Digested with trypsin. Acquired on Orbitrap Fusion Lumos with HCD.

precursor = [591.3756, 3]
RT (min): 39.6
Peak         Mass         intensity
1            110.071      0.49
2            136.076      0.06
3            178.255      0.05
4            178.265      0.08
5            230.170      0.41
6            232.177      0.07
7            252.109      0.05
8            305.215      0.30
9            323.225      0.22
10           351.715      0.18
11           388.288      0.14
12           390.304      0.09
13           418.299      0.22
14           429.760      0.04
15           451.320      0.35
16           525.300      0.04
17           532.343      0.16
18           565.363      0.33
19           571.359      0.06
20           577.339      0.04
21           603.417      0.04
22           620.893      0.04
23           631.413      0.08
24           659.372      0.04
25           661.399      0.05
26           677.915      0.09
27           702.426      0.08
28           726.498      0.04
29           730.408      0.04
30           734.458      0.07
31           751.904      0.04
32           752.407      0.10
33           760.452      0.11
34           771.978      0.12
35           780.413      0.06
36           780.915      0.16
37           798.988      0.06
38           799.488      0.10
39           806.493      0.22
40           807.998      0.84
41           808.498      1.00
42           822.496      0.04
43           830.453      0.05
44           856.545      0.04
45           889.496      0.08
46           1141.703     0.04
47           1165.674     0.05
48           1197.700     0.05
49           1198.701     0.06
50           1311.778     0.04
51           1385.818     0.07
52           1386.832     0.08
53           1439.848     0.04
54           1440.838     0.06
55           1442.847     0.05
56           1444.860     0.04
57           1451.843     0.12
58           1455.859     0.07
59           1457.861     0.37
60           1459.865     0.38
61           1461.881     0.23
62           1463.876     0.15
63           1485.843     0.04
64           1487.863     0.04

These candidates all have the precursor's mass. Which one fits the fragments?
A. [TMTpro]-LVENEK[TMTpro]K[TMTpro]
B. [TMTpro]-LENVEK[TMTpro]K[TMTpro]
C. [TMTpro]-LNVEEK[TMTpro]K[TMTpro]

Answer: C, [TMTpro]-LNVEEK[TMTpro]K[TMTpro].

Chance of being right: 99%
Peak assignments: 305.215 = whole tag | 390.304 = a1 | 418.299 = b1 | 451.320 = y1 | 532.343 = b2 | 571.359 = y4++ | 603.417 = a3 | 620.893 = y5++ | 631.413 = b3 | 661.399 = b6++ | 677.915 = y6++ | 760.452 = b4 | 889.496 = b5 | 1141.703 = y4